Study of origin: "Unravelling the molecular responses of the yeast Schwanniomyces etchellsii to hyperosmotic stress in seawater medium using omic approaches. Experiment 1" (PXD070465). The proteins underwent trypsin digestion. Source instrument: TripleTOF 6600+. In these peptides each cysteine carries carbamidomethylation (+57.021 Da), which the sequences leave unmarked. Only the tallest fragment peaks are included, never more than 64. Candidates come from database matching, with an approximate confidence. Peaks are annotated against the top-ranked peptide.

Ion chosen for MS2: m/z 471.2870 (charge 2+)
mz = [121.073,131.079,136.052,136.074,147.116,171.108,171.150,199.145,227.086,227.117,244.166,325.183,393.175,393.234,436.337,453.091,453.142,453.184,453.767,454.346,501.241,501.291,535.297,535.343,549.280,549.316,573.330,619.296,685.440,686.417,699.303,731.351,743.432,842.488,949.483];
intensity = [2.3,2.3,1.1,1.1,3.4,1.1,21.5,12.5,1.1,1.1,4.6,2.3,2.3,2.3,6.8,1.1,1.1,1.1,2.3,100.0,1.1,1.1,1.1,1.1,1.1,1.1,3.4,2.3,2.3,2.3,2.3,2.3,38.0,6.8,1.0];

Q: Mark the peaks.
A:
ion	m/z
y7	743.432
a2	171.150
b2	199.145
y8	842.488
y2	244.166
y5	573.330
y6	686.417

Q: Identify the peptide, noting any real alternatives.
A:
1) VVGLSELPK [secure]

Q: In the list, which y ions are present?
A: y2, y5, y6, y7 and y8.

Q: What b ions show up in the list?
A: b2.